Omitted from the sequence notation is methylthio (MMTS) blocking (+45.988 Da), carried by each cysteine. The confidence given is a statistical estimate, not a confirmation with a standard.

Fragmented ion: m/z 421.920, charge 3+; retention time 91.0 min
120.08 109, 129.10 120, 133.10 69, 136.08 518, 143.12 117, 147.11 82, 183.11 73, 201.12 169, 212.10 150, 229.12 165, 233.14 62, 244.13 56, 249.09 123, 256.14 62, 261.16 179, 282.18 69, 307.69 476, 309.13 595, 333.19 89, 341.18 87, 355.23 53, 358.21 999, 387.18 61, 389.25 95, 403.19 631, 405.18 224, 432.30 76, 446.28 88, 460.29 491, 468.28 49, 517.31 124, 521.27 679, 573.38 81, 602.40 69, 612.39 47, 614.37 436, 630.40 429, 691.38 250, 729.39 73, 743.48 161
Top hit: KFIALGIYPNK
How sure: almost certain
Chemical formula: C62H98N14O14; Theoretical neutral mass: 1262.7387 Da; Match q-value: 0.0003; From protein: Venom allergen/ancylostoma secreted protein-like 4 (G4XWX1); Residues: 46-56; Species: Heligmosomoides polygyrus; Order not shown by the fragments: K1-I3, N10-K11
Ions assigned:
ion	m/z
y3	358.21
y4	521.27
imm(Y)	136.08
b4	460.29
b6	630.40
y6	691.38
y2	261.16
b7	743.48
PN internal	212.10
y1-H2O	129.10
imm(F)	120.08
b3	389.25
y3-NH3	341.18
b5	573.38
a4	432.30
a6	602.40
IALG internal	355.23
b6-H2O	612.39

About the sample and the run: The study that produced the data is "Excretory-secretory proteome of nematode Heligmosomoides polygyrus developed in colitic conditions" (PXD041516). Taxon: Heligmosomoides polygyrus bakeri. Sample conditions: material: excretory-secretory products; time: L4 stage (6 days post infection). The protein sample was treated with trypsin for digestion. The instrument in this experiment was LTQ Orbitrap Elite.